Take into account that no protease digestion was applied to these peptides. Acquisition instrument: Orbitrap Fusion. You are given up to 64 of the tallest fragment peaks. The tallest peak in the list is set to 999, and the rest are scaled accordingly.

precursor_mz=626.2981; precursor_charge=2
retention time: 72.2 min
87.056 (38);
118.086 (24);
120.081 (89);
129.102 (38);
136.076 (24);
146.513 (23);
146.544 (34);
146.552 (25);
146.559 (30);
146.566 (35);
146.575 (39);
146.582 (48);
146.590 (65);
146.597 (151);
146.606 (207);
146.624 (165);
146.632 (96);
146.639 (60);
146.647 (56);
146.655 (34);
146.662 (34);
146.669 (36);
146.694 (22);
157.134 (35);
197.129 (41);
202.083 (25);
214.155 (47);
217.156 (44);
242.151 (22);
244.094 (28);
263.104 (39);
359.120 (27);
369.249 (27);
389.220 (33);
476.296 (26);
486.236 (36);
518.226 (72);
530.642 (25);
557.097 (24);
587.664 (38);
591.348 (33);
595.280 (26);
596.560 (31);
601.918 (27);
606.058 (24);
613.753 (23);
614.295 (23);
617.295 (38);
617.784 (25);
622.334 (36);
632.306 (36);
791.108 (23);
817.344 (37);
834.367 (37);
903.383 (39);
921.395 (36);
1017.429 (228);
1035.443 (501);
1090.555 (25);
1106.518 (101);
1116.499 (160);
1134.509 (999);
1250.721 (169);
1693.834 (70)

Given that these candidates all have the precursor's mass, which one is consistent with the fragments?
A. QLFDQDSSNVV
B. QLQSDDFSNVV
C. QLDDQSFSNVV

Answer: A, QLFDQDSSNVV. Per candidate, the matched b and y ions number 9 for A, 7 for B and 7 for C.

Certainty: 0.99
Assigned peaks: 87.06 is Imm-N; 118.09 is y1; 120.08 is Imm-F; 202.08 is internal SN; 214.16 is a2; 217.16 is y2; 242.15 is b2; 244.09 is internal DQ; 263.10 is internal FD; 359.12 is internal DQD; 389.22 is b3; 486.24 is b4-H2O; 614.30 is b5-H2O; 617.30 is precursor-H2O 2+; 617.78 is precursor-NH3 2+; 632.31 is b5; 817.34 is b7-NH3; 834.37 is b7; 903.38 is b8-H2O; 921.40 is b8; 1017.43 is b9-H2O; 1035.44 is b9; 1106.52 is a10; 1116.50 is b10-H2O; 1134.51 is b10